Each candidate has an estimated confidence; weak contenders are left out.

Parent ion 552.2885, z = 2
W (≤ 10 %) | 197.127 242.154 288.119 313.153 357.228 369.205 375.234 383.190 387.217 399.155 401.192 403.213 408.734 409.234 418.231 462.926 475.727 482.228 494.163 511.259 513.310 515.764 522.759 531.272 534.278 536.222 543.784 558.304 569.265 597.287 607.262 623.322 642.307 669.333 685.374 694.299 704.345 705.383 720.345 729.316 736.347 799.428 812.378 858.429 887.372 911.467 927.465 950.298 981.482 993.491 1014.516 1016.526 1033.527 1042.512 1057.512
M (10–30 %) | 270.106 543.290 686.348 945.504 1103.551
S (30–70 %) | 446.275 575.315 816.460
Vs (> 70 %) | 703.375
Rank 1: ASELQEAVTR, firm
PTMs: none; Molecular formula: C45H78N14O18; Calculated mass: 1102.5619 Da; Bonds covered: 6 of 9; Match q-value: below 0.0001; Order not fixed by the main ion series: A1-S2, V8-R10
Peak assignments:
  375.234 y3
  446.275 y4
  575.315 y5
  703.375 y6
  816.460 y7
  408.734 y7^2+
  945.504 y8
  288.119 b3
  357.228 y3-H2O
  685.374 y6-H2O
  686.348 y6-NH3
  799.428 y7-NH3
  1014.516 y9-H2O
  270.106 b3-H2O
  383.190 b4-H2O
  511.259 b5-H2O
  543.290 precursor-H2O^2+
  543.784 precursor-NH3^2+

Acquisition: organism=Flavobacterium johnsoniae. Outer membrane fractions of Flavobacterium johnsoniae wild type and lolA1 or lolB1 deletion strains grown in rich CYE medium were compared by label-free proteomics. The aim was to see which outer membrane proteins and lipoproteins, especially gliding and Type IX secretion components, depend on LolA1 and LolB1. The peptides result from digestion with trypsin. Which instrument? timsTOF Pro.